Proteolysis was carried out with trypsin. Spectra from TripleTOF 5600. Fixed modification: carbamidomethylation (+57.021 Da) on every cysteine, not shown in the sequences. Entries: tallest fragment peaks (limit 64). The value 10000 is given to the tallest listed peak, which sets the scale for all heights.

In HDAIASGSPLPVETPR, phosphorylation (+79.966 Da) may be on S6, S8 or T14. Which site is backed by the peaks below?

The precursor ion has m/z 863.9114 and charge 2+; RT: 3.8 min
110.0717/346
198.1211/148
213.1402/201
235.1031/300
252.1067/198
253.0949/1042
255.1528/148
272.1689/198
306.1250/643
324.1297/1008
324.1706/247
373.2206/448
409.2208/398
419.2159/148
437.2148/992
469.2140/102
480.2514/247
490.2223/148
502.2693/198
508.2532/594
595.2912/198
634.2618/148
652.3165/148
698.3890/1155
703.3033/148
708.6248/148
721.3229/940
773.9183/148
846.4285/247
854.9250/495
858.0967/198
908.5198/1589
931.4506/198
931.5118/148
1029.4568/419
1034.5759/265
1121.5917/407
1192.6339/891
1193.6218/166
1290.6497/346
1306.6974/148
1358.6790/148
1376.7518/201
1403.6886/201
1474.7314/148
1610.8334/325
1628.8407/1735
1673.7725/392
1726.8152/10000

Result: site S8, HDAIASGS(ph)PLPVETPR. Looking at b6 at 595.2912 and b7 at 652.3165, the match is with S8, not with S6. Fits S8, not T14: y3 at 373.2206, y6 at 698.3890 and y8 at 908.5198.

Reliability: firm
Peak assignments:
| m/z | ion |
|---|---|
| 110.0717 | Imm-H |
| 253.0949 | b2 |
| 272.1689 | y2 |
| 306.1250 | b3-H2O |
| 324.1297 | b3 |
| 373.2206 | y3 |
| 409.2208 | a4 |
| 437.2148 | b4 |
| 502.2693 | y4 |
| 508.2532 | b5 |
| 595.2912 | b6 |
| 652.3165 | b7 |
| 698.3890 | y6 |
| 721.3229 | b8-H3PO4 |
| 908.5198 | y8 |
| 931.4506 | b10-H3PO4 |
| 1029.4568 | b10 |
| 1034.5759 | y10-H3PO4 |
| 1121.5917 | y11-H3PO4 |
| 1192.6339 | y12-H3PO4 |
| 1376.7518 | y14-H3PO4 |
| 1403.6886 | y13 |
| 1474.7314 | y14 |
| 1726.8152 | p |